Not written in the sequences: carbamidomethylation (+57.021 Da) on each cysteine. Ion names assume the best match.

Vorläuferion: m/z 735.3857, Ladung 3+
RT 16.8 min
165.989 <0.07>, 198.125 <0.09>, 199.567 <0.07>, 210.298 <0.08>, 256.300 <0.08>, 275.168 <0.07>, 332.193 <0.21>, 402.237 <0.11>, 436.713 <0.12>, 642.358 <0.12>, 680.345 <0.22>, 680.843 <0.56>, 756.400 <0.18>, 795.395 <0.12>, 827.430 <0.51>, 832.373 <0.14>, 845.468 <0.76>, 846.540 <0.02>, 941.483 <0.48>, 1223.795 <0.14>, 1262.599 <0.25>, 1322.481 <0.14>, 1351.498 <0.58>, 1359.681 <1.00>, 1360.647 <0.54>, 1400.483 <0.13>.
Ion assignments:
275.168 → y3 +GAK
332.193 → y4 +G
642.358 → y8
756.400 → y9 +N
827.430 → y10 +A
941.483 → y11 +N
1262.599 → y14 +PSH
1359.681 → y15 +P
680.345 → y15++
402.237 → b4
845.468 → b9
198.125 → b2-H2O
680.843 → b14-NH3++
Best candidate: KSSVTISAAPPSHNANGGPVGGAK (very likely)
Modifications: none
Molecular formula: C93H154N30O32
Monoisotopic mass: 2203.1345 Da
Precursor error: +0.3 ppm
Explained intensity: 67%
Backbone bonds with an ion: 9 of 23

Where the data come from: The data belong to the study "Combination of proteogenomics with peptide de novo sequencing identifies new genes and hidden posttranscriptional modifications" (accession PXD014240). Origin (species): Sordaria macrospora. Sample conditions: strain: R19027 (wild type); genotype: wild type; genome: PRJNA391581; material: mycelium; time: 7 days; medium: BMM liquid medium; method: trypsin digestion, pH 8. Protease for the digest: trypsin.